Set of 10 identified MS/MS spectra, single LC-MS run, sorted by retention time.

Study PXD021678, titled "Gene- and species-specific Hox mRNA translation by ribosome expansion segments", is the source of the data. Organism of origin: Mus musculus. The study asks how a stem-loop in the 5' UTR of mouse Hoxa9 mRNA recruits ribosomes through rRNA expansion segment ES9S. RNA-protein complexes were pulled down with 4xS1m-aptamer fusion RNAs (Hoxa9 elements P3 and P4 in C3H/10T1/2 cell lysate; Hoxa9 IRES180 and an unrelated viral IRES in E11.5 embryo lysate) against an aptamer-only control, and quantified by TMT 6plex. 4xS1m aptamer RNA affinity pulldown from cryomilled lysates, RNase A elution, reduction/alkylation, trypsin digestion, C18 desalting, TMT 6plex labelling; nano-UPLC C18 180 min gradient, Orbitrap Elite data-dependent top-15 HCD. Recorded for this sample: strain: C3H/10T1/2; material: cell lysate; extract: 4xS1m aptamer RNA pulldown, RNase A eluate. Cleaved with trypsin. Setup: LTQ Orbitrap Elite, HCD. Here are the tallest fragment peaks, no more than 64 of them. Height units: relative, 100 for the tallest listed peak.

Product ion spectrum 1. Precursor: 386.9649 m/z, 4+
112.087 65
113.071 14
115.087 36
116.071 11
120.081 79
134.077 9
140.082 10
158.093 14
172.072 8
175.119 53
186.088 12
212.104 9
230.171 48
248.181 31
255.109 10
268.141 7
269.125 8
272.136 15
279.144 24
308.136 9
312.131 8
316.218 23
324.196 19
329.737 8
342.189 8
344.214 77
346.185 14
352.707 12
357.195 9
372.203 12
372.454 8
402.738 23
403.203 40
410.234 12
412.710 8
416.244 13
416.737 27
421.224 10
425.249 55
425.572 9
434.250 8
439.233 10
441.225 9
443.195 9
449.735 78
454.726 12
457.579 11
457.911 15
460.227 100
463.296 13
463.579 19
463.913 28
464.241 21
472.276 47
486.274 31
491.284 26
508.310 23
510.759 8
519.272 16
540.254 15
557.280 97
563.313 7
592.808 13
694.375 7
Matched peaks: y1 +R = 175.12, y3 +GN = 346.19, y4 +G = 403.20, y5 +G = 460.23, y6 +P = 557.28, y6^2+ = 279.14, y7^2+ +R = 357.20, y8^2+ +Q = 421.22, y9^2+ +G = 449.74, b1 +[TMT6plex]-N = 344.21, b2 +F = 491.28, b3^2+ +R = 324.20, b4^2+ +G = 352.71, b5^2+ +Q = 416.74, b11^3+ = 457.58, y1-NH3 = 158.09, y2-NH3 = 272.14, y6-NH3 = 540.25, y8-NH3^2+ = 412.71, y9-NH3^2+ = 441.23, y10-NH3^2+ = 519.27, y11-NH3^2+ = 592.81, b6-NH3^2+ = 486.27, b8-NH3^2+ = 563.31, a1 = 316.22, int. GN = 172.07, int. GQ = 186.09, int. PGG = 212.10, int. PGGG = 269.13, int. RGQ = 342.19, immonium R-NH3 = 112.09, immonium F = 120.08, intact tag = 230.17, b11^3+ iso1 = 457.91
Peptide call: [TMT6plex]-NFRGQRPGGGNR (99%)
Stretches of unproven order: G10-N11

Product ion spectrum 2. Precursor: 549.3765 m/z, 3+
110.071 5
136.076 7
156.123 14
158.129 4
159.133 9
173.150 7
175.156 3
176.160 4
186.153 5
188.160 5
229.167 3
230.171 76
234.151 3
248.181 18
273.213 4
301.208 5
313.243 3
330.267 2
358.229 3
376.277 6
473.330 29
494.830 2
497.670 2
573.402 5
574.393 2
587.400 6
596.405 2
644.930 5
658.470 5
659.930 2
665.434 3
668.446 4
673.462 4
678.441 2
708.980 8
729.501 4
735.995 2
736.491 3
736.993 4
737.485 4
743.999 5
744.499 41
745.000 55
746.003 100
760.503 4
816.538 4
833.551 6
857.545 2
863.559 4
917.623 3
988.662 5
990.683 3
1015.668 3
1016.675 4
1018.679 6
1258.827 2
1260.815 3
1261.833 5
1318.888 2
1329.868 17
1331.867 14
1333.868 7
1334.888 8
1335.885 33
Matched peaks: y1 +K[TMT6plex] = 376.28, y2 +P = 473.33, y4 +SK[TMT6plex] = 917.62, y5 +A = 988.66, y5^2+ = 494.83, y6^2+ +K[TMT6plex] = 673.46, b1 +[TMT6plex]-A = 301.21, b2 +K[TMT6plex] = 658.47, b3 +A = 729.50, b4 +S = 816.54, b5^2+ +K[TMT6plex] = 587.40, a1 = 273.21, intact tag = 230.17
Peptide call: [TMT6plex]-AK[TMT6plex]ASK[TMT6plex]PK[TMT6plex] (90%)
Stretches of unproven order: none

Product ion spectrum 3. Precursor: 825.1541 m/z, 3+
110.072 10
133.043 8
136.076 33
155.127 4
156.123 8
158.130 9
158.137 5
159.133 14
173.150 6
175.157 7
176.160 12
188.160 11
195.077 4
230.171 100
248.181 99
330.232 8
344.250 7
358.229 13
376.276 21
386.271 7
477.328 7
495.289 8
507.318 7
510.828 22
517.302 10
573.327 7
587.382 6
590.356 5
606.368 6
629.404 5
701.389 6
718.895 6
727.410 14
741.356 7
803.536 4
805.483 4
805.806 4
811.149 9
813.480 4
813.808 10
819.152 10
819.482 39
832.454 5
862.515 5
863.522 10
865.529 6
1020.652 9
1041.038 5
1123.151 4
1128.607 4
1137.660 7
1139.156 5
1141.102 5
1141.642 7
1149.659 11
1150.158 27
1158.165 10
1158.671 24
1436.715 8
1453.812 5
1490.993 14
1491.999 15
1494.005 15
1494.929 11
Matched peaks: y1 +K[TMT6plex] = 376.28, y2 +T = 477.33, y3 +E = 606.37, y5 +GK[TMT6plex] = 1020.65, y5^2+ = 510.83, b1 +[TMT6plex]-R = 386.27, b3 +SR = 629.40, b11 = 1453.81, b11^2+ = 727.41, b11-NH3^2+ = 718.90, parent-H2O^3+ = 819.15, parent-NH3^3+ = 819.48, intact tag = 230.17
Peptide call: [TMT6plex]-RSRPLNAVSQDGK[TMT6plex]ETK[TMT6plex] (90%)
Stretches of unproven order: S2-R3, P4-D11, G12-K13

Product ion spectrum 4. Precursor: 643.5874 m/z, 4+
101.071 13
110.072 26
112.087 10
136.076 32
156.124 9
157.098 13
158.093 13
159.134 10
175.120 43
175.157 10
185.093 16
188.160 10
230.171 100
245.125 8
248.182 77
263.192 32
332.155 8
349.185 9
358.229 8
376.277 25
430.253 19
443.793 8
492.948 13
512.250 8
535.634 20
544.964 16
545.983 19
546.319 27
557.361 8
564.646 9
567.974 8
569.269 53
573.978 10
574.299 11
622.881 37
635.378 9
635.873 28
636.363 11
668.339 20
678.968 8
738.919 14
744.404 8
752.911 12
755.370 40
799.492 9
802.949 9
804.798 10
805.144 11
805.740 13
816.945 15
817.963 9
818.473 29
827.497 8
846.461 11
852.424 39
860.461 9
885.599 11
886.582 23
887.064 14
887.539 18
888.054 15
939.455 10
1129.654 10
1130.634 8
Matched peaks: y1 +R = 175.12, y3 +SS = 349.19, y4 +Y = 512.25, y5 +G = 569.27, y6 +V = 668.34, y7 +S = 755.37, y8 +P = 852.42, y9 +S = 939.46, b4 = 886.58, b4^2+ = 443.79, b7^3+ +RMD = 430.25, b9^2+ +SE = 752.91, b10^2+ +Q = 816.95, b10^3+ = 544.96, b11^2+ +S = 860.46, b11^3+ = 573.98, y1-NH3 = 158.09, y2-NH3 = 245.13, y3-NH3 = 332.16, b7-H2O^2+ = 635.87, b7-NH3^2+ = 636.36, b9-NH3^2+ = 744.40, immonium Q = 101.07, immonium R-NH3 = 112.09, immonium Y = 136.08, intact tag = 230.17
Peptide call: [TMT6plex]-ALK[TMT6plex]DRMDSEQSPSVGYSSR (99%)
Stretches of unproven order: A1-D4, R5-D7, S8-E9

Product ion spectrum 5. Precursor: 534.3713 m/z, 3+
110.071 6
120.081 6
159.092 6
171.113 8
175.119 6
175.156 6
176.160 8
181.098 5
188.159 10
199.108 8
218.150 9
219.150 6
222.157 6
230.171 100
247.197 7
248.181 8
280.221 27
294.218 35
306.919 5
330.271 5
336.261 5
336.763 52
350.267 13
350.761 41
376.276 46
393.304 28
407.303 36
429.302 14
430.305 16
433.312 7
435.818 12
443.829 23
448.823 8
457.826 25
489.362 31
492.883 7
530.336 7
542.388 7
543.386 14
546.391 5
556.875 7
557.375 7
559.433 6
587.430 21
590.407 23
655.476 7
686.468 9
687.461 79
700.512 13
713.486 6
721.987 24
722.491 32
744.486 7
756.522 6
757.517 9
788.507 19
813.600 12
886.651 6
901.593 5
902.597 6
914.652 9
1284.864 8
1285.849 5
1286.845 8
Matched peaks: y1 +K[TMT6plex] = 376.28, y2 +L = 489.36, y3 +T = 590.41, y4 +P = 687.46, y5 +T = 788.51, y6 +L = 901.59, b1 +[TMT6plex]-K[TMT6plex] = 587.43, b1^2+ = 294.22, b2 +I = 700.51, b2^2+ = 350.76, b3 +L = 813.60, b3^2+ = 407.30, b4 +T = 914.65, b4^2+ = 457.83, b6^2+ +PT = 556.88, b4-H2O^2+ = 448.82, a1 = 559.43, a4 = 886.65, int. TP-CO = 171.11, int. TP-H2O = 181.10, int. TP = 199.11, intact tag = 230.17, b6^2+ iso1 = 557.38, y6 iso1 = 902.60
Peptide call: [TMT6plex]-K[TMT6plex]ILTPTLK[TMT6plex] (99%)
Stretches of unproven order: none

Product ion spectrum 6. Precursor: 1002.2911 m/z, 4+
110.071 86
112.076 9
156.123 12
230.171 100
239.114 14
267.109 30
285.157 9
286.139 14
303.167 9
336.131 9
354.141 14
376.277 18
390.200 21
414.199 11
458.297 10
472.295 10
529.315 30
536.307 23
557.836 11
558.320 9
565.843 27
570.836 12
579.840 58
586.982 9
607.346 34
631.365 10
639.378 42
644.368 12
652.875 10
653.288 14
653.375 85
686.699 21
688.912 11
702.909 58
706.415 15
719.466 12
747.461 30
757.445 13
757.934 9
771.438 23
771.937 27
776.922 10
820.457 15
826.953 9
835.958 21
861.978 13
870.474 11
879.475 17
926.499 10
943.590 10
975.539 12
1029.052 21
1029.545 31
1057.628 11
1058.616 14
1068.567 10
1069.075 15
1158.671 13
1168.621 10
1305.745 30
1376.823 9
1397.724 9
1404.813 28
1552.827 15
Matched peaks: y1 +K[TMT6plex] = 376.28, y2 +C[Carbamidomethyl] = 536.31, y3 +A = 607.35, y4 +V = 706.42, y5 +N = 820.46, y9 = 1552.83, y9^2+ = 776.92, y11^2+ +AV = 861.98, y13^2+ +VQ = 975.54, y15^2+ +AD = 1068.57, y17^2+ +SL = 1168.62, b1 +[TMT6plex]-C[Carbamidomethyl] = 390.20, b2 +K[TMT6plex] = 747.46, b4 +PV = 943.59, b4^2+ = 472.30, b5 +N = 1057.63, b5^2+ = 529.32, b6 +T = 1158.67, b6^2+ = 579.84, b7 +F = 1305.75, b7^2+ = 653.38, b8 +V = 1404.81, b8^2+ = 702.91, b9^2+ +H = 771.44, b10^2+ +E = 835.96, b11^2+ +S = 879.48, b14^2+ +LAD = 1029.05, b6-H2O^2+ = 570.84, b7-H2O^2+ = 644.37, b10-H2O^2+ = 826.95, b11-H2O^2+ = 870.47, a2 = 719.47, a8 = 1376.82, int. HE-CO = 239.11, int. HE = 267.11, int. NVA = 285.16, int. ADV = 286.14, int. HES-H2O = 336.13, int. HES = 354.14, int. ADVQ = 414.20, immonium H = 110.07, intact tag = 230.17, b9^2+ iso1 = 771.94, b14^2+ iso1 = 1029.55, y15^2+ iso1 = 1069.08
Peptide call: [TMT6plex]-C[Carbamidomethyl]K[TMT6plex]PVNTFVHESLADVQAVC[Carbamidomethyl]SQK[TMT6plex]NVAC[Carbamidomethyl]K[TMT6plex] (99%)
Stretches of unproven order: P3-V4, A13-D14, V15-Q16, A17-V18, C19-K22

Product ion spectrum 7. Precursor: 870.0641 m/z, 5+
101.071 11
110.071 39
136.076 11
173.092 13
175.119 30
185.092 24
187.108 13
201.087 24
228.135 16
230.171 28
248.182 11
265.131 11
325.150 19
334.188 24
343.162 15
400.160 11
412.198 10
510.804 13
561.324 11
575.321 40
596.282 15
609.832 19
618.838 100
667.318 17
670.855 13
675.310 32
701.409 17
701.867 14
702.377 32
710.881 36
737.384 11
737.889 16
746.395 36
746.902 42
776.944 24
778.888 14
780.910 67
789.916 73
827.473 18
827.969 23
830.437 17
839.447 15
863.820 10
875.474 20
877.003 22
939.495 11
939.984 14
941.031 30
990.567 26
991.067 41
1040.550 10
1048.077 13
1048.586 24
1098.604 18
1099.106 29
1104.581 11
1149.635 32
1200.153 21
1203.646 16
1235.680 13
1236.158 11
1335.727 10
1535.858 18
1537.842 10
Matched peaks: y1 +R = 175.12, y5 = 701.41, y13^2+ = 776.94, y14^2+ +T = 827.47, y15^2+ +V = 877.00, y16^2+ +Q = 941.03, y17^2+ +V = 990.57, y18^2+ +D = 1048.08, y19^2+ +T = 1098.60, b6^2+ = 510.80, b7 +E = 1149.64, b7^2+ = 575.32, b8^2+ +S = 618.84, b10^2+ +PS = 710.88, b11^2+ +A = 746.40, b12^2+ +S = 789.92, b13^2+ +V = 839.45, b15^2+ +AE = 939.50, y8-NH3 = 1040.55, y13-NH3 = 1535.86, b8-H2O^2+ = 609.83, b11-NH3^2+ = 737.89, b12-H2O^2+ = 780.91, b13-H2O^2+ = 830.44, int. AT = 173.09, int. SP = 185.09, int. SV = 187.11, int. AE = 201.09, int. VQ = 228.14, int. DVQ = 343.16, immonium Q = 101.07, intact tag = 230.17, b11^2+ iso1 = 746.90, y14^2+ iso1 = 827.97, y17^2+ iso1 = 991.07, y18^2+ iso1 = 1048.59, y19^2+ iso1 = 1099.11
Peptide call: [TMT6plex]-MK[TMT6plex]GSASESPSASVAEATTTDVQVTPTALLQLDREQIR (90%)
Stretches of unproven order: M1-S6, P9-S10, A14-E15, A16-T18, P25-D32, R33-I36

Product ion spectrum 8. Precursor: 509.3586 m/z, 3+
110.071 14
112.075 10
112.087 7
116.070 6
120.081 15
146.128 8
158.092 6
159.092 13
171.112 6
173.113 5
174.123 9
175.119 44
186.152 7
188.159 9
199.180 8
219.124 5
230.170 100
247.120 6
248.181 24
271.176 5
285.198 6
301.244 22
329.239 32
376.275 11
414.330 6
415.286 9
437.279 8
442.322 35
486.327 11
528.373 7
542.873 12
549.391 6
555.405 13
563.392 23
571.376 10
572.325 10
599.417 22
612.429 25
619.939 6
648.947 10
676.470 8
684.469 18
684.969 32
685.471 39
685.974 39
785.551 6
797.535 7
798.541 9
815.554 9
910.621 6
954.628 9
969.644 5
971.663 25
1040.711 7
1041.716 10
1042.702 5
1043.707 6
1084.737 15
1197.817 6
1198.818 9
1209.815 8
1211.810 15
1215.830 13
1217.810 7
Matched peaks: y1 +R = 175.12, y5 = 815.55, y7 +GV = 971.66, y7^2+ = 486.33, y8 +I = 1084.74, y8^2+ = 542.87, y9 +L = 1197.82, y9^2+ = 599.42, b1 +[TMT6plex]-V = 329.24, b2 +L = 442.32, b3 +I = 555.41, b4 +G = 612.43, b7^2+ +VGK[TMT6plex] = 563.39, b8^2+ +L = 619.94, b9^2+ +L = 676.47, y1-NH3 = 158.09, y2-NH3 = 271.18, y5-NH3 = 798.54, y7-NH3 = 954.63, a1 = 301.24, a2 = 414.33, int. GK[TMT6plex]L = 528.37, int. GVGK[TMT6plex] = 571.38, immonium R-NH3 = 112.09, intact tag = 230.17
Peptide call: [TMT6plex]-VLIGVGK[TMT6plex]LLR (99%)
Stretches of unproven order: G6-K7

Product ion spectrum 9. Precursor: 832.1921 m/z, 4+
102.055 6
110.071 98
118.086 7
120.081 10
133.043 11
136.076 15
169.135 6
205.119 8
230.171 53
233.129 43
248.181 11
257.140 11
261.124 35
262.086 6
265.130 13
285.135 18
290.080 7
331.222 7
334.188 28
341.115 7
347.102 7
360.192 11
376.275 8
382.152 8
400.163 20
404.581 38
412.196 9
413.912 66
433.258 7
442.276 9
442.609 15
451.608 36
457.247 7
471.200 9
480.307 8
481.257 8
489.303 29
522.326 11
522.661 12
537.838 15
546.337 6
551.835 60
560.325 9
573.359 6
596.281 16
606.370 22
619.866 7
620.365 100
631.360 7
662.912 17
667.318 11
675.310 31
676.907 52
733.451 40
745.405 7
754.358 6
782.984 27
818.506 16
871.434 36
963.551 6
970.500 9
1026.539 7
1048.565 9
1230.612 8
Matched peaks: y1 +V = 118.09, y2 +S = 205.12, y6 = 675.31, y8 +PV = 871.43, y9 +V = 970.50, y11 +PY = 1230.61, b1 +[TMT6plex]-T = 331.22, b3 +TQ = 560.33, b4 +A = 631.36, b5 +N = 745.41, b6^2+ +K[TMT6plex] = 551.84, b7^2+ +H = 620.37, b7^3+ = 413.91, b8^2+ +I = 676.91, b8^3+ = 451.61, b9^2+ +I = 733.45, b9^3+ = 489.30, b10^2+ +V = 782.98, b10^3+ = 522.33, b11^2+ +A = 818.51, b15^2+ = 1048.57, int. PY-CO = 233.13, int. HF-CO = 257.14, int. PY = 261.12, int. C[Carbamidomethyl]E-CO = 262.09, int. HF = 285.14, int. C[Carbamidomethyl]E = 290.08, int. PVH = 334.19, int. C[Carbamidomethyl]EG = 347.10, int. PYV = 360.19, int. HFD = 400.16, int. VPVH = 433.26, int. PYVP = 457.25, int. HFDA = 471.20, int. PVHF = 481.26, int. PVHFD = 596.28, int. PVHFDA = 667.32, immonium E = 102.06, immonium H = 110.07, immonium F = 120.08, immonium C(cam) = 133.04, immonium Y = 136.08, intact tag = 230.17, b10^3+ iso1 = 522.66
Peptide call: [TMT6plex]-TTQANK[TMT6plex]HIIVAC[Carbamidomethyl]EGNPYVPVHFDASV (99%)
Stretches of unproven order: T2-Q3, C12-N15, P16-Y17, P19-V20, H21-A24

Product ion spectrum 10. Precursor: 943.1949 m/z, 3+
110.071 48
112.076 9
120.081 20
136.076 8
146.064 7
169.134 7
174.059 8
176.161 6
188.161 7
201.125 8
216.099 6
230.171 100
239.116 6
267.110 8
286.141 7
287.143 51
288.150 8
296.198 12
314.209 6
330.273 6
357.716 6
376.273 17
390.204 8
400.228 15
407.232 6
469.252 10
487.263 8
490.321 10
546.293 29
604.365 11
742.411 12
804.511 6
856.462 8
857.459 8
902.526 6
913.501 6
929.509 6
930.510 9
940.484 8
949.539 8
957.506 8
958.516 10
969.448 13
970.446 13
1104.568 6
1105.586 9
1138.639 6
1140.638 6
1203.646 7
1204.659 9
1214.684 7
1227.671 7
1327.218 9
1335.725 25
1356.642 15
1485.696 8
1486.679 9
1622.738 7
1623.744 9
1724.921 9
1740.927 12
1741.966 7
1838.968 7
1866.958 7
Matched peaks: y1 +K[TMT6plex] = 376.27, y2 +N = 490.32, y3 +N = 604.37, y13^2+ = 949.54, y18^2+ = 1214.68, b1 +[Acetyl]-M = 174.06, b2 +L = 287.14, b3 +L = 400.23, b4 +S = 487.26, b8 = 930.51, b17 = 1866.96, b4-H2O = 469.25, b8-NH3 = 913.50, a1 = 146.06, a17 = 1838.97, int. LLS-H2O = 296.20, int. LLS = 314.21, immonium F = 120.08, immonium Y = 136.08, intact tag = 230.17
Peptide call: [Acetyl]-MLLSVTSRPGISTFGYNK[TMT6plex]NNK[TMT6plex] (90%)
Stretches of unproven order: V5-R8, P9-N17